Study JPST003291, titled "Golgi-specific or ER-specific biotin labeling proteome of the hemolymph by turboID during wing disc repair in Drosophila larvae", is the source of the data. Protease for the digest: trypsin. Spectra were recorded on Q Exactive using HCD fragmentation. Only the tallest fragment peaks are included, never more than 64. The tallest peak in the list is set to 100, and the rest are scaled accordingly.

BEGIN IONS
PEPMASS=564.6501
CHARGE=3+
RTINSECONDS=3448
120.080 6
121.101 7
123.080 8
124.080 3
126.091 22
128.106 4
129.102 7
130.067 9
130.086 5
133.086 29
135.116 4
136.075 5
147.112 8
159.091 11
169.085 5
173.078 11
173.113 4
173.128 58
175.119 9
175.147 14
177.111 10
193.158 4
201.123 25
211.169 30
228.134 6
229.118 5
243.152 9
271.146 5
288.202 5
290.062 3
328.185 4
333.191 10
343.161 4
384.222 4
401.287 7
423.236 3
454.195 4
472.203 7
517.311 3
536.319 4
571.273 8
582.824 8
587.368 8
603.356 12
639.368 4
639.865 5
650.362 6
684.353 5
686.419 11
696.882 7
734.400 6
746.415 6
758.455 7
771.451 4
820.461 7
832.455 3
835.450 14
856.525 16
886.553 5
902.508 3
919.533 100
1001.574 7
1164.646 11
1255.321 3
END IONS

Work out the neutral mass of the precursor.
1690.928 Da; that is (m/z − 1.00728) times 3.

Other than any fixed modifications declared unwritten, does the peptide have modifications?
Modifications to report: none.

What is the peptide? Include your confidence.
SIVDIYDKLQALWK
Estimated confidence: 0.99

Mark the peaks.
173.128 -> a(2), 201.123 -> b(2), 1164.646 -> y(9), 159.091 -> Imm-W, 333.191 -> y(2), 582.824 -> y(9)++, 147.112 -> y(1), 696.882 -> y(11)++, 1001.574 -> y(8), 758.455 -> y(6), 129.102 -> y(1)-H2O, 746.415 -> y(12)++, 130.086 -> y(1)-NH3, 136.075 -> Imm-Y, 639.865 -> y(10)++ iso1, 886.553 -> y(7), 328.185 -> int(IVD), 639.368 -> y(10)++, 517.311 -> y(4)

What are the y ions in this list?
y1, y2, y4, y6, y7, y8, y9, y10, y11 and y12.

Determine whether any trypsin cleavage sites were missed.
missed=1; after K8.

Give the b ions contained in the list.
b2.

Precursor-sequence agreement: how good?
Calculation gives m/z 564.6504, hence an error of -0.6 ppm.